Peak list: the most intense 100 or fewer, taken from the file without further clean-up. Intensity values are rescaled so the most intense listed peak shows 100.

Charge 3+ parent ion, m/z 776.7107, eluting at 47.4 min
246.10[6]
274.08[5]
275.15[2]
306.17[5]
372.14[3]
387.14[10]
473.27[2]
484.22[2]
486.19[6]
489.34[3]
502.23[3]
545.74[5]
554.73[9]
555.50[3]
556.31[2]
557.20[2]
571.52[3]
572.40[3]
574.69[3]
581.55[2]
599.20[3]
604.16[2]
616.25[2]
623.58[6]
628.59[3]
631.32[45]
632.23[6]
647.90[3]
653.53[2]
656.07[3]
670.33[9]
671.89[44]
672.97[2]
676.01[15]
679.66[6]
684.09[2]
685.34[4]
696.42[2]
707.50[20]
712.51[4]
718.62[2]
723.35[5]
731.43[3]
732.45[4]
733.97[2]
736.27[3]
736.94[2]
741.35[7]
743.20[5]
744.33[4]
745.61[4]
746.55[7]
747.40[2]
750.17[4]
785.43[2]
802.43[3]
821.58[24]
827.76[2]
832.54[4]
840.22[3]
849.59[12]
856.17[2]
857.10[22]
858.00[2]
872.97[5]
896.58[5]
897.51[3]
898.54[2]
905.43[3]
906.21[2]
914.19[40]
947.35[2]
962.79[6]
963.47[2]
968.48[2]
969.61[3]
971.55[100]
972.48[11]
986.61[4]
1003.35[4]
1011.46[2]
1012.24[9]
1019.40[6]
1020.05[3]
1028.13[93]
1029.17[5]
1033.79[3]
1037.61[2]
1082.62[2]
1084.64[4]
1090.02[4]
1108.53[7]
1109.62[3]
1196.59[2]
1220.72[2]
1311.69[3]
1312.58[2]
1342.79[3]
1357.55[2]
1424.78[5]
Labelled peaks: y2 +MR 306.17 | y5 +PVE 631.32 | y9 1108.53 | y9²⁺ 554.73 | y11 +PH 1342.79 | y11²⁺ 671.89 | y12²⁺ +A 707.50 | y14²⁺ +DL 821.58 | y15²⁺ +A 857.10 | y16²⁺ +N 914.19 | y18²⁺ +LN[Deamidated] 1028.13 | y19²⁺ +L 1084.64 | b2 +C[Carbamidomethyl]L 274.08 | b3 +L 387.14 | b4 +N[Deamidated] 502.23 | b5 +N 616.25 | b7 +AD 802.43 | b11 1220.72 | b12 +H 1357.55 | b15²⁺ +PKD 849.59 | b18²⁺ +PVE 1012.24 | b9-H2O 968.48 | a2 246.10 | b6-NH3 or b12-H2O²⁺ 670.33 | y8 or y17²⁺ 971.55 | y5+i 632.23 | y9+i 1109.62
Rank 1: C[Carbamidomethyl]LLN[Deamidated]NADLAPHHPKDPVEMR
Certainty: fairly confident
Runners-up: C[Carbamidomethyl]LLNN[Deamidated]ADLAPHHPKDPVEMR - doubtful
The fragments leave the site open.
Modified residues: carbamidomethylation on C1 and deamidation on N4 | Calculated monoisotopic mass: 2327.1151 Da | Error: -2.1 ppm | Bonds covered: 13 of 19 | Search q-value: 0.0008

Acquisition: Species in the dataset: Mus musculus and Rattus norvegicus. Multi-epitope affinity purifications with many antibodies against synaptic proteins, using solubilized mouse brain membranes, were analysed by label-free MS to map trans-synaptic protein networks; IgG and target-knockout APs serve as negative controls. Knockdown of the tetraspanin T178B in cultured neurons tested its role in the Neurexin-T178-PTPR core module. Conditions of this sample: material: brain membrane fraction; treatment: affinity purification with anti-PTPRS; method: Orbitrap Elite, CID top10. Digestion: trypsin. Fragmentation mode: CID. MS2 resolution: low (0.5 m/z tolerance).